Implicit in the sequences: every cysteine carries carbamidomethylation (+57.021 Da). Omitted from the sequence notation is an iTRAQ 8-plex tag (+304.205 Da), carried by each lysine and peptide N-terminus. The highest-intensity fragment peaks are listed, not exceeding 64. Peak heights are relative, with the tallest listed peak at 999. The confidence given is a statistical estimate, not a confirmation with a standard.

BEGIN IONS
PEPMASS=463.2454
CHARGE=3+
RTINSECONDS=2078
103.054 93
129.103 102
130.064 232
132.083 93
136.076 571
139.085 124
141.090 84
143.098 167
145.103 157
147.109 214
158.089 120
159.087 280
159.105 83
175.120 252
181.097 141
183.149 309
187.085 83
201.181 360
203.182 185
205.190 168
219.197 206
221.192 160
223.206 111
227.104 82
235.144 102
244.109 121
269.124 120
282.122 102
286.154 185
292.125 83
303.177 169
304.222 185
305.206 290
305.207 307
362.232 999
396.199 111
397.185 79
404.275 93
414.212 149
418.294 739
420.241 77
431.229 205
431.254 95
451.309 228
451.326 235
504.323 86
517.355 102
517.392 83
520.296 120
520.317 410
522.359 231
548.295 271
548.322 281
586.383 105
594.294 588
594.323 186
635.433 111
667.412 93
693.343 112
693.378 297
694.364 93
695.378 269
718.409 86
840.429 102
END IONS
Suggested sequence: GWFVYQQR, fairly high
Modified residues: only the fixed ones
Molecular formula: C59[13C]7H94N17[15N]O15
Calculated monoisotopic mass: 1386.7351 Da
Precursor mass error: -14.9 ppm
Explained intensity: 36%
From protein: Insulin degrading enzyme (IDE, A0ABI7XGX2)
Protein positions: 975-982
Assigned peaks: 136.08: immonium Y, 158.09: y(1)-NH3, 175.12: y(1), 286.15: y(2)-NH3, 303.18: y(2), 362.23: b(1), 414.21: y(3)-NH3, 431.23: y(3), 520.32: a(2), 548.32: b(2), 594.29: y(4), 693.38: y(5), 695.38: b(3), 840.43: y(6)

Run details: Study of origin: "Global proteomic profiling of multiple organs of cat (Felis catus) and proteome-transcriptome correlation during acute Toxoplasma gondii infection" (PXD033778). The origin of the sample is Felis catus. Recorded for this sample: time: 7 days post-infection. The proteins had been digested by trypsin. MS used: TripleTOF 5600.